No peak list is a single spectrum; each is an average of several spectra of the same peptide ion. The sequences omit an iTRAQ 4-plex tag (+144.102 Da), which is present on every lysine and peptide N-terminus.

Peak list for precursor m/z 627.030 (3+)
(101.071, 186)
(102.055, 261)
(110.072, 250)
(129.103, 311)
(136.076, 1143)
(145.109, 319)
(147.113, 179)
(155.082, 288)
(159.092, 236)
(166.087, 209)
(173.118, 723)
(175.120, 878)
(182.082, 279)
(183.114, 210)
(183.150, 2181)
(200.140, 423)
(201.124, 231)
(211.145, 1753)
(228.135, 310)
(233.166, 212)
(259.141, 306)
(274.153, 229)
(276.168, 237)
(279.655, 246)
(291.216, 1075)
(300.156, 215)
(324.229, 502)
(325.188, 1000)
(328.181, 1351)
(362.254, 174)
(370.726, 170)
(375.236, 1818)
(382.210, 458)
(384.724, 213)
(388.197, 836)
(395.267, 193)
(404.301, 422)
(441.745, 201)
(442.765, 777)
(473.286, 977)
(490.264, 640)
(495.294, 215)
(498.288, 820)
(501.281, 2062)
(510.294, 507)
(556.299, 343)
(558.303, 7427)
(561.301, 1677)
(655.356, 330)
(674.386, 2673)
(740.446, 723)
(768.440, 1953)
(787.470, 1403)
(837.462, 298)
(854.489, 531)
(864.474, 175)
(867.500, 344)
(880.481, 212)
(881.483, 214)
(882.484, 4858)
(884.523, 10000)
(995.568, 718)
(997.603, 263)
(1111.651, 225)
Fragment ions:
y1: 175.120
y2: 276.168
y3: 375.236
y4: 490.264
y5: 561.301
y6: 674.386
y7: 787.470
y8: 884.523
y8^2: 442.765
y9: 997.603
y10: 1111.651
b1: 274.153
b3: 388.197
b4: 501.281
b5: 558.303
b6: 655.356
b7: 768.440
b8: 882.484
b9: 995.568
y2-17: 259.141
y8-17: 867.500
b8-18: 864.474
a4: 473.286
a7: 740.446
a8: 854.489
internal-GP: 155.082
internal-VT-18: 183.114
internal-PL-28: 183.150
internal-LN-28: 200.140
internal-VT: 201.124
internal-PL: 211.145
internal-LN: 228.135
internal-LAD: 300.156
internal-IPL: 324.229
internal-PLN: 325.188
internal-GPLN: 382.210
internal-PLLA: 395.267
internal-PLLAD: 510.294
E immonium: 102.055
intact tag: 145.109
Top hit: EGGLGPLNIPLLADVTR [confident, 99%]
Modified residues: only the fixed ones | Elemental formula: C81[13C]3H143N22[15N]O25 | Theoretical neutral mass: 1878.0696 Da | Cleavages seen: 15 of 16 | Order not shown by the fragments: none

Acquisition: In terms of species, the sample is from Plasmodium falciparum. Peptides were fragmented with HCD.